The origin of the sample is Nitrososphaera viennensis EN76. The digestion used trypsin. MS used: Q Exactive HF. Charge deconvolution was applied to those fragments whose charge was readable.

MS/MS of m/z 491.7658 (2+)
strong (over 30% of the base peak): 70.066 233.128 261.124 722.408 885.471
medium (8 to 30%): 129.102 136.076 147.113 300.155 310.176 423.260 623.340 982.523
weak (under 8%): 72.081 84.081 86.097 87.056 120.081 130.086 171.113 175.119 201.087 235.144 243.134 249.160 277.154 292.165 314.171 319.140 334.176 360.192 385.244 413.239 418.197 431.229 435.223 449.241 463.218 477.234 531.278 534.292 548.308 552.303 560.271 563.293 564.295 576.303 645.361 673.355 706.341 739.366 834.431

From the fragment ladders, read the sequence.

Given a precursor m/z of 491.7658 and a charge of 2+, the neutral mass equals 981.517 Da.

Start at 19.018 (water plus a proton) and follow the y series from the C-terminus:
y1 147.113: +128.095 = K
y2 310.176: +163.063 = Y
y3 423.260: +113.084 = L/I
y4 552.303: +129.043 = E
y5 623.340: +71.037 = A
y6 722.408: +99.068 = V
y7 885.471: +163.063 = Y
Intact peptide (MH+) less the final y ion: 97.05 = P

We read the b series from the N-terminus, starting from a proton (1.007):
b2 261.124: +260.117 = possibly L/I + M(+15.99), or P + Y
b3 360.192: +99.068 = V
b4 431.229: +71.037 = A
b5 560.271: +129.042 = E
b6 673.355: +113.084 = L/I
What is left from the last b ion to MH+ less water: 291.16 = possibly K + Y

The peptide comes out as PYVAELYK, calculated mass 981.517 Da. The mass differences alone cannot distinguish L from I.

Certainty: near certain
Fragment matches: P immonium at 70.066; V immonium at 72.081; K-NH3 immonium at 84.081; L/I immonium at 86.097; y1-H2O at 129.102; y1-NH3 at 130.086; Y immonium at 136.076; y1 at 147.113; internal VA at 171.113; internal AE at 201.087; a2 at 233.128; internal EL at 243.134; internal LY-CO at 249.160; b2 at 261.124; internal LY at 277.154; y2-H2O at 292.165; internal VAE at 300.155; y2 at 310.176; internal AEL at 314.171; internal YVA at 334.176; b3 at 360.192; internal VAEL at 413.239; y3 at 423.260; b4 at 431.229; internal YVAE at 463.218; internal AELY at 477.234; y4-H2O at 534.292; y4 at 552.303; b5 at 560.271; y5 at 623.340; a6 at 645.361; b6 at 673.355; y6 at 722.408; y7 at 885.471; parent at 982.523